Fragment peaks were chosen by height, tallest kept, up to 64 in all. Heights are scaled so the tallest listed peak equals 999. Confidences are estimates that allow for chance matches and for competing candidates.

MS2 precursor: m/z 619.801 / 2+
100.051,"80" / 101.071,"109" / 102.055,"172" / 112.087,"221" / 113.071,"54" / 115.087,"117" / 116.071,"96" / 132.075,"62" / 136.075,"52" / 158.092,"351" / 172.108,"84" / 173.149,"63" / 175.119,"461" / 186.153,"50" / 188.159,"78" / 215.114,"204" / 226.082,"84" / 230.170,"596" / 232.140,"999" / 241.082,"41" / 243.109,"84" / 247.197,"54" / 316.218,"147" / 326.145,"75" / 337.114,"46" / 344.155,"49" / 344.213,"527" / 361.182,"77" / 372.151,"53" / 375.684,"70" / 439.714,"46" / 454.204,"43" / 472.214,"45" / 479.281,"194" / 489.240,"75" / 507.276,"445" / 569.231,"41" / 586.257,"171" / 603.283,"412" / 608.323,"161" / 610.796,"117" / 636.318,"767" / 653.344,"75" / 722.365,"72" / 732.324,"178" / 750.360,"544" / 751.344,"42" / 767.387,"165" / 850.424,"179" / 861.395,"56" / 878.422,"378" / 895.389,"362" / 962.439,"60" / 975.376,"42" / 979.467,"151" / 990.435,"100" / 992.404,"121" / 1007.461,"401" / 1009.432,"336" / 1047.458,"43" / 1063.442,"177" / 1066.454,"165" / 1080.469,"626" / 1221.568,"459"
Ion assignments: y1 175.119; y2 232.140; y3 361.182; y4 489.240; y5 603.283; y6 732.324; y7 895.389; b1 344.213; b2 507.276; b3 636.318; b4 750.360; b5 878.422; b6 1007.461; y1-NH3 158.092; y2-NH3 215.114; y3-NH3 344.155; y4-NH3 472.214; y5-NH3 586.257; b5-NH3 861.395; b6-NH3 990.435; b7-NH3 1047.458; a1 316.218; a2 479.281; a3 608.323; a4 722.365; a5 850.424; a6 979.467; p-H2O++ 610.796; internal-NQ 243.109; internal-ENQ 372.151; Q immonium 101.071; E immonium 102.055; R-NH3 immonium 112.087; Y immonium 136.075; intact tag 230.170
Proposed peptide: [TMT6plex]-NYENQEGR
Estimated confidence: 0.99
Formula: C48[13C]4H80N15[15N]O19; Intensity explained: 72%; Bonds covered: 7 of 7; Neutral mass: 1237.587 Da; Order not fixed by the main ion series: none

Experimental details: Material from Staphylococcus aureus was analysed. Recorded for this sample: tmt mix: ticagrelor doses and temperatures (2D thermal proteome profiling). The digestion used trypsin. The experiment used Q Exactive as its mass spectrometer.